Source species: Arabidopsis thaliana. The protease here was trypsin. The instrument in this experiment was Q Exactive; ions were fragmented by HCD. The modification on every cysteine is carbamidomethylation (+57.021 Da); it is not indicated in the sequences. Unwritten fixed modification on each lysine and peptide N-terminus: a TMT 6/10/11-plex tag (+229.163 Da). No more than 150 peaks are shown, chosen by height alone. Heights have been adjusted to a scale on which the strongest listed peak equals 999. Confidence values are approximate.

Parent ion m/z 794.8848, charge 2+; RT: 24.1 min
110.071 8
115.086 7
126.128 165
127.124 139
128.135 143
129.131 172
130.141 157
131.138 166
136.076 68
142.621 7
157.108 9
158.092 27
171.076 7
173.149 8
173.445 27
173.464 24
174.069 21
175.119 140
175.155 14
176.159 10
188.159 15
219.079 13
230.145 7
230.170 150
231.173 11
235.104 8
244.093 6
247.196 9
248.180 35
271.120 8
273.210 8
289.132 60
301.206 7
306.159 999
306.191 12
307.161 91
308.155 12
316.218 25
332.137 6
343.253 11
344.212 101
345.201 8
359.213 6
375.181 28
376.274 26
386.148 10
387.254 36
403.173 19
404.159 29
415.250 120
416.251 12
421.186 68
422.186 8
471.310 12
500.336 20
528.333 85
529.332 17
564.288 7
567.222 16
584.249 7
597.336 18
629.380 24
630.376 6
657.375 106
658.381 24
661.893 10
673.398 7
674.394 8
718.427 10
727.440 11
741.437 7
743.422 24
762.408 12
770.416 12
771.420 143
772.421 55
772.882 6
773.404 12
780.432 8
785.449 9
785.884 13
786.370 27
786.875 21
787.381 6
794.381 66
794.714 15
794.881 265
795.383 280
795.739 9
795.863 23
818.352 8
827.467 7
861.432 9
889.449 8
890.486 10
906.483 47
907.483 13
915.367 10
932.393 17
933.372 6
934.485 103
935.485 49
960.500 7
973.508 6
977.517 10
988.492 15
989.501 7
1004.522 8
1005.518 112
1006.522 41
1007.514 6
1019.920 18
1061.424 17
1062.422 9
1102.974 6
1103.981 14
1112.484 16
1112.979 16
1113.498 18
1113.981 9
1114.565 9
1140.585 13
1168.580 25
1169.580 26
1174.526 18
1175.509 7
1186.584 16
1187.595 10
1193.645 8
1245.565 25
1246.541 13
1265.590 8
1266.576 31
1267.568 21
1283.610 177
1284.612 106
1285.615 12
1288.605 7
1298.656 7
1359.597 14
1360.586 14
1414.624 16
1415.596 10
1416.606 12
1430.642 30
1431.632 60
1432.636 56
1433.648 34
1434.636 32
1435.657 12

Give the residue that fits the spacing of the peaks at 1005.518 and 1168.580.
That is a gap of 163.062, so it matches tyrosine (Y) (residue mass 163.063).

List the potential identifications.
1) NALENYAYN(+0.98)MR	0.99

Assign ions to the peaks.
tag reporter = 126.128, tag reporter = 127.124, tag reporter = 128.135, tag reporter = 129.131, tag reporter = 130.141, tag reporter = 131.138, Imm-Y = 136.076, y1-H2O = 157.108, y1-NH3 = 158.092, y1 = 175.119, cleaved tag = 230.170, cleaved tag M+1 = 231.173, int EN = 244.093, y2-NH3 = 289.132, y2 = 306.159, y2 M+1 = 307.161, a1 = 316.218, b1 = 344.212, a2 = 387.254, y3-H2O = 403.173, y3-NH3 = 404.159, b2 = 415.250, b2 M+1 = 416.251, y3 = 421.186, y3 M+1 = 422.186, a3 = 500.336, b3 = 528.333, b3 M+1 = 529.332, y4-NH3 = 567.222, y4 = 584.249, a4 = 629.380, b4 = 657.375, b4 M+1 = 658.381, a5 = 743.422, b5 = 771.420, b5 M+1 = 772.421, prec-H2O++ = 785.884, prec-NH3++ = 786.370, prec-NH3++ M+1 = 786.875, prec-NH3++ M+2 = 787.381, prec++ = 794.881, prec++ M+1 = 795.383, y6 = 818.352, a6 = 906.483, a6 M+1 = 907.483, y7-NH3 = 915.367, y7 = 932.393, b6 = 934.485, b6 M+1 = 935.485, b7-NH3 = 988.492, b7-NH3 M+1 = 989.501, b7 = 1005.518, b7 M+1 = 1006.522, y8 = 1061.424, y8 M+1 = 1062.422, a8 = 1140.585, b8 = 1168.580, b8 M+1 = 1169.580, y9 = 1174.526, y10 = 1245.565, b9-H2O = 1265.590, b9-NH3 = 1266.576, b9 = 1283.610, b9 M+1 = 1284.612, b9 M+2 = 1285.615

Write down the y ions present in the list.
y1, y2, y3, y4, y6, y7, y8, y9 and y10.

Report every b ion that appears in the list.
b1, b2, b3, b4, b5, b6, b7, b8 and b9.

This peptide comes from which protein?
Heat shock 70 kDa protein 3 (HSP70-3, O65719), residues 546 to 556; it is shared, with other genes numbering 5.